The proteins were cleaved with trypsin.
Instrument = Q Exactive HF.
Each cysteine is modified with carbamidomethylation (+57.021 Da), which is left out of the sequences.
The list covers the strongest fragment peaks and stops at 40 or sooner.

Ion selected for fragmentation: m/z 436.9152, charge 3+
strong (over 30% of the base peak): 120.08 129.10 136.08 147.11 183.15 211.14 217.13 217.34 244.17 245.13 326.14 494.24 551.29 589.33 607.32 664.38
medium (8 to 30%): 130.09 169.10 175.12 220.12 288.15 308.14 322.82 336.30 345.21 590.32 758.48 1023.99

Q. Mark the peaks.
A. 147.11 -> y1 +K; 244.17 -> y2 +P; 345.21 -> y3 +T; 589.33 -> y5 +PF; 326.14 -> b3 +TSH; 494.24 -> b5 +PA; 607.32 -> b6 +L; 129.10 -> y1-H2O; 130.09 -> y1-NH3; 308.14 -> b3-H2O; 169.10 -> PA internal; 183.15 -> IP-CO internal; 211.14 -> IP internal; 217.13 -> PF-CO internal; 245.13 -> PF internal; 120.08 -> Imm-F

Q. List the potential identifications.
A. TSHPALIPFTPK, very strong

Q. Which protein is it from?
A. Lipid A biosynthesis acyltransferase (htrB, B4EYY3, Proteus mirabilis), residues 231 to 242.